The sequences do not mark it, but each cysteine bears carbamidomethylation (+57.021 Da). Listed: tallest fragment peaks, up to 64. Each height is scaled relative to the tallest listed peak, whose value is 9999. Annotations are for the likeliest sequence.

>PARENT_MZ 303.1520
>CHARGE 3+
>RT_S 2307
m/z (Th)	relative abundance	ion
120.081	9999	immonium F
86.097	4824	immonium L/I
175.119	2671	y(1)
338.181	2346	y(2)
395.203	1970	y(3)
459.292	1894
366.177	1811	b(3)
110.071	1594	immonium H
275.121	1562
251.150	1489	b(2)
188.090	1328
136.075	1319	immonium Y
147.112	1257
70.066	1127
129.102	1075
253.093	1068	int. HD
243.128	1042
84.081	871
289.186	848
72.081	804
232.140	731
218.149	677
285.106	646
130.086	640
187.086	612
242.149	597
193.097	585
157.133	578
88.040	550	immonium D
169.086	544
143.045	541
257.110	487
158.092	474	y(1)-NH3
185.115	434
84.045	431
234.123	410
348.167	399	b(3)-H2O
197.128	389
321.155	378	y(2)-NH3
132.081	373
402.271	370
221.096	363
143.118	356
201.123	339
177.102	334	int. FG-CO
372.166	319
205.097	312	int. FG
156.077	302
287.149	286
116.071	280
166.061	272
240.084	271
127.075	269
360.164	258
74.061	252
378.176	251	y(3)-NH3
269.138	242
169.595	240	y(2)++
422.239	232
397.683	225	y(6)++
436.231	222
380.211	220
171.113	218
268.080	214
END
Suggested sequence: LHDFGYR 0.99
Chemical formula: C42H58N12O11; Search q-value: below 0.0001; Taxon: Mus musculus

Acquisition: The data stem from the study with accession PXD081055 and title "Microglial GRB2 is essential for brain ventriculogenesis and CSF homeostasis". Taxon: Mus musculus. Sample details: material: whole brain; genotype: microglia-specific Grb2 knockout (Cx3cr1-Cre Grb2 fl/fl); health: hydrocephalus. The sample was digested using trypsin. Spectra from Q Exactive Plus, fragmentation method HCD.